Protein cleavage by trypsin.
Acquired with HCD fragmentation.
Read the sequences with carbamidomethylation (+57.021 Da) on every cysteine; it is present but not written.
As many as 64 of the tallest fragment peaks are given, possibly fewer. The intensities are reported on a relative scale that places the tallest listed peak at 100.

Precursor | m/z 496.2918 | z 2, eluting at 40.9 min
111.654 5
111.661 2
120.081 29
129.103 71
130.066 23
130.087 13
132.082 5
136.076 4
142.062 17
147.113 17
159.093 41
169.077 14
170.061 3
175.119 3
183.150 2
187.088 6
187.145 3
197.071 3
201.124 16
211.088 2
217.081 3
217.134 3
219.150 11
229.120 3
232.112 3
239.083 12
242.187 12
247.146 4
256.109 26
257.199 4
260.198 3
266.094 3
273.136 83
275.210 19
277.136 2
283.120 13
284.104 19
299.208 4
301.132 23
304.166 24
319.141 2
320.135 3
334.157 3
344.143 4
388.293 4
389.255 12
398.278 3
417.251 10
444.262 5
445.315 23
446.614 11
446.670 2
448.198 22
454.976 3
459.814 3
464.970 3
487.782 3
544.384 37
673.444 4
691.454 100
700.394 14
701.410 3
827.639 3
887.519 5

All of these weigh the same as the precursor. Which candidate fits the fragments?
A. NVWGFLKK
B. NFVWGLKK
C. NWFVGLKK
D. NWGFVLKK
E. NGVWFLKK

C - NWFVGLKK. Match counts for b and y ions: 3 for A, 4 for B, 8 for C, 5 for D and 3 for E.

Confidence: 0.99
Peak identities: 120.081 [Imm-F], 129.103 [y1-H2O], 130.087 [y1-NH3], 147.113 [y1], 159.093 [Imm-W], 219.150 [int(FV-CO)], 242.187 [int(LK)], 247.146 [int(FV)], 257.199 [y2-H2O], 273.136 [a2], 275.210 [y2], 283.120 [b2-H2O], 284.104 [b2-NH3], 299.208 [int(GLK)], 301.132 [b2], 304.166 [int(FVG)], 334.157 [int(WF)], 388.293 [y3], 398.278 [int(VGLK)], 417.251 [int(FVGL)], 445.315 [y4], 448.198 [b3], 487.782 [precursor-NH3 2+], 544.384 [y5], 691.454 [y6]